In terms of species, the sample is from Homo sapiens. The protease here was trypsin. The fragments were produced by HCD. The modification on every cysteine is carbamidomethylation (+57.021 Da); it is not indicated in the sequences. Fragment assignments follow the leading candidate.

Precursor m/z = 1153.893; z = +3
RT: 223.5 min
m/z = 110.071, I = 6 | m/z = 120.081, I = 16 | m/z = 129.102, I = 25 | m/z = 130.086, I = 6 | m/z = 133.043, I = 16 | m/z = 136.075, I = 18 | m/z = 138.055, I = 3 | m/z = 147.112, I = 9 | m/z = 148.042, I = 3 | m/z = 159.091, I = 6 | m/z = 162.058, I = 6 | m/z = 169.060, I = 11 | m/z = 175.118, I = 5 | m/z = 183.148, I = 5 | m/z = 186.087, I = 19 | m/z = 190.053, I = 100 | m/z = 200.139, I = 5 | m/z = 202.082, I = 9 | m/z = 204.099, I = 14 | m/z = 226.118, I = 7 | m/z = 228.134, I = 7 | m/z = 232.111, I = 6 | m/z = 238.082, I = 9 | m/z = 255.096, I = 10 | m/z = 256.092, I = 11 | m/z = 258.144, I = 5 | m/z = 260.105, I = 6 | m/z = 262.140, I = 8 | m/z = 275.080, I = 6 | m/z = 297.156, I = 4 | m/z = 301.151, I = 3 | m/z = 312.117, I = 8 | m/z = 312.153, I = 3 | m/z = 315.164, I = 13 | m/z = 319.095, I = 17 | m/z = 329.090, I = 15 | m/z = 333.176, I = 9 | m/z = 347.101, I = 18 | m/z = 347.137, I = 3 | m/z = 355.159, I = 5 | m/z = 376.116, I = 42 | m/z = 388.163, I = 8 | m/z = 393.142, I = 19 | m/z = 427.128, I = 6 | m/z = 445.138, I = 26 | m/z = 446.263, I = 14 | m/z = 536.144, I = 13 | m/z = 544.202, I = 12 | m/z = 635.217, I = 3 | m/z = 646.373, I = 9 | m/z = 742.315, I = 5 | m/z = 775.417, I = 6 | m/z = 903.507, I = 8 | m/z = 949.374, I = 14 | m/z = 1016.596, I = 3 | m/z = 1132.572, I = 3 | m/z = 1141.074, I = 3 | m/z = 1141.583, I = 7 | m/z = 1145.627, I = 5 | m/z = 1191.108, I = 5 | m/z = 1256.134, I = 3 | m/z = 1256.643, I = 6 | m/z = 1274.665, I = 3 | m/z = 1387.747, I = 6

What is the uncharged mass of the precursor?
The neutral mass is 3458.657 Da, from (m/z − 1.00728) × 3.

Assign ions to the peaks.
147.112: y(1) +K
262.140: y(2) +D
333.176: y(3) +A
446.263: y(4) +L
646.373: y(6) +SI
775.417: y(7) +E
903.507: y(8) +K
1016.596: y(9) +L
1145.627: y(10) +E
1274.665: y(11) +E
1387.747: y(12) +L
1141.074: y(20)²⁺
1256.134: y(22)²⁺ +MV
190.053: b(1) +(ac)-M(ox)
319.095: b(2) +E
376.116: b(3) +G
536.144: b(4) +C
635.217: b(5) +V
949.374: b(8) +SNL
129.102: y(1)-H2O
130.086: y(1)-NH3
315.164: y(3)-H2O
1132.572: y(20)-NH3²⁺
255.096: b(2)-CH4SO
312.117: b(3)-CH4SO
162.058: a(1)
200.139: internal NL-CO
202.082: internal SN
228.134: internal NL
232.111: internal CV-CO
258.144: internal KE
260.105: internal CV
275.080: internal CN
301.151: internal VSN
329.090: internal EGC-H2O
347.101: internal EGC
347.137: internal CVS
388.163: internal CNL
133.043: immonium C(cam)
136.075: immonium Y
1141.583: y(20)²⁺ M+1
1256.643: y(22)²⁺ M+1

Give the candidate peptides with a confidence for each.
1) (ac)-M(ox)EGCVSNLMVCNLAYSGKLEELKESILADK (confidence 99%)